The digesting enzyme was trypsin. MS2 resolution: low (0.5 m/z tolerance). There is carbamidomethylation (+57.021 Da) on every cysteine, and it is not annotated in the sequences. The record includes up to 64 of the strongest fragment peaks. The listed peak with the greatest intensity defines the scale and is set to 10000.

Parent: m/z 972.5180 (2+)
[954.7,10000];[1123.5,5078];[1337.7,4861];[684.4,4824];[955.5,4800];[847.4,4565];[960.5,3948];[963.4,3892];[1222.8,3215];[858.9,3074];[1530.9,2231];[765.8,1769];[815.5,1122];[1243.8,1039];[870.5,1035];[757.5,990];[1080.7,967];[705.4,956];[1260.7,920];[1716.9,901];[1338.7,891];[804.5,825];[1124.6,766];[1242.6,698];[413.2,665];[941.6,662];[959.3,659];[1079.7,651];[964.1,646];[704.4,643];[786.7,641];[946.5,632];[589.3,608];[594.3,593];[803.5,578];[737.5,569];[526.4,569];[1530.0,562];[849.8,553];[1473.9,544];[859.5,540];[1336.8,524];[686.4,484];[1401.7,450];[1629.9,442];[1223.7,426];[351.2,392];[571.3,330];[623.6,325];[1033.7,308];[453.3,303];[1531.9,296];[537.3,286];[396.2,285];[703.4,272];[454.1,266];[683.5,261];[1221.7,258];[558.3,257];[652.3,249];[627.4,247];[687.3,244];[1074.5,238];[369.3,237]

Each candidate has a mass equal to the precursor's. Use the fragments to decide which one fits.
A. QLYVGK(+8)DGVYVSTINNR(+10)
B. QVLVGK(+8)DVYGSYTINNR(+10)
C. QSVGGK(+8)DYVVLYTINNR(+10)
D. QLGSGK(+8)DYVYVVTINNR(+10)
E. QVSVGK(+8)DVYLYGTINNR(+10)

QVSVGK(+8)DVYLYGTINNR(+10), option E. b and y ion matches: 4 for A, 7 for B, 7 for C, 5 for D and 18 for E.

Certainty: secure
Assignments:
413.2  y3
453.3  b5-H2O
526.4  y4
589.3  b6-H2O
627.4  y5
684.4  y6
704.4  b7-H2O
705.4  b7-NH3
737.5  y12(2+)
765.8  y13(2+)
803.5  b8-H2O
804.5  b8-NH3
815.5  y14(2+)
847.4  y7
858.9  y15(2+)
960.5  y8
963.4  parent-H2O(2+)
1079.7  b10-H2O
1080.7  b10-NH3
1123.5  y9
1124.6  y9 M+1
1222.8  y10
1223.7  y10 M+1
1242.6  b11-H2O
1243.8  b11-NH3
1260.7  b11
1337.7  y11
1338.7  y11 M+1
1401.7  b13-NH3
1473.9  y12
1530.9  y13
1629.9  y14
1716.9  y15